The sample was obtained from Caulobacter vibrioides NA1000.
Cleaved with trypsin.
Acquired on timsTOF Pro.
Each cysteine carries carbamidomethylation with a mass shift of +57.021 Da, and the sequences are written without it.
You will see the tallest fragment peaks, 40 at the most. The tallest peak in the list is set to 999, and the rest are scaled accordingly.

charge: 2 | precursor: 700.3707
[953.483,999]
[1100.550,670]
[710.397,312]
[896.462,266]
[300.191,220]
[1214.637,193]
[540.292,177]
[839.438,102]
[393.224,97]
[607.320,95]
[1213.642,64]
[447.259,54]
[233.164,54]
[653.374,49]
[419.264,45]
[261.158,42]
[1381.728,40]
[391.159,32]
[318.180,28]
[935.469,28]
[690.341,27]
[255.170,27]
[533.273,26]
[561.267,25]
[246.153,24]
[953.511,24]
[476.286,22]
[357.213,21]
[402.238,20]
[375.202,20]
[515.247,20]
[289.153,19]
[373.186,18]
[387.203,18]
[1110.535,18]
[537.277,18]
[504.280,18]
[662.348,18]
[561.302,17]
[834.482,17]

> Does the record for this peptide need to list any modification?
None to report.

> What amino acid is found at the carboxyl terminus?
The residue is arginine (R).

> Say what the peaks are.
m/z 246.153: y2 +AR
m/z 393.224: y3 +F
m/z 540.292: y4 +F
m/z 653.374: y5 +L
m/z 710.397: y6 +G
m/z 839.438: y7 +E
m/z 896.462: y8 +G
m/z 953.483: y9 +G
m/z 1100.550: y10 +F
m/z 1213.642: y11 +L
m/z 607.320: y11 2+
m/z 300.191: b3 +SVL
m/z 447.259: b4 +F
m/z 504.280: b5 +G
m/z 561.302: b6 +G
m/z 690.341: b7 +E
m/z 935.469: y9-H2O
m/z 419.264: a4
m/z 476.286: a5
m/z 662.348: a7
m/z 233.164: internal LF-CO
m/z 261.158: internal LF
m/z 318.180: internal LFG
m/z 375.202: internal LFGG
m/z 391.159: internal FGGE

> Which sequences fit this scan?
SVLFGGEGLFFAR
Match confidence: 99%

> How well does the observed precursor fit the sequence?
Using the theoretical m/z of 700.3721, one obtains an error of -2.0 ppm.